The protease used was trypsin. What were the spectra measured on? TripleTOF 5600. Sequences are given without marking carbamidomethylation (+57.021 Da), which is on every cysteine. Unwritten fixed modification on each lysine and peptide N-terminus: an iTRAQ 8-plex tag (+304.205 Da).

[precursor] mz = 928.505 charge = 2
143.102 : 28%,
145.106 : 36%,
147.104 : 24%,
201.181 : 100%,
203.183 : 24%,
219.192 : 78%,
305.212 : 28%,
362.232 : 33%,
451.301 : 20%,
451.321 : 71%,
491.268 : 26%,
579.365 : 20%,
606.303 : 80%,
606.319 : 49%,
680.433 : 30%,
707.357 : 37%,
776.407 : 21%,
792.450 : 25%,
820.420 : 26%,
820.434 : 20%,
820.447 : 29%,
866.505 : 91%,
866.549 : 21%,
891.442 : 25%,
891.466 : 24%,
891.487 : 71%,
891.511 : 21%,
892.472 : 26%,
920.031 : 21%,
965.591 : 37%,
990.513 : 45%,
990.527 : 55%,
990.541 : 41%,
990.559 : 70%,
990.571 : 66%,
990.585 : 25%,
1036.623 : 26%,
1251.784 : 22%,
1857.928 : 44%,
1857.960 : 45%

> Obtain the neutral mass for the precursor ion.
1854.995 Da, the result of (m/z minus 1.00728) times 2.

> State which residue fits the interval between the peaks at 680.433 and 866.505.
Observed 186.072, residue mass 186.079, matched to tryptophan (W).

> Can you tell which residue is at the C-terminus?
K = lysine.

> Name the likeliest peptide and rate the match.
GEDTLAVWTQK
Confidence: near certain, 99%

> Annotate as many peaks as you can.
| m/z | ion |
|---|---|
| 305.212 | whole tag |
| 362.232 | b1 |
| 451.321 | y1 |
| 491.268 | b2 |
| 606.303 | b3 |
| 680.433 | y3 |
| 707.357 | b4 |
| 820.434 | b5 |
| 866.505 | y4 |
| 891.466 | b6 |
| 892.472 | b6 isotope |
| 965.591 | y5 |
| 990.541 | b7 |
| 1036.623 | y6 |

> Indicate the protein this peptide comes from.
Amine oxidase (Ahy_B01g055824, A0A445AXA0), residues 599 to 609.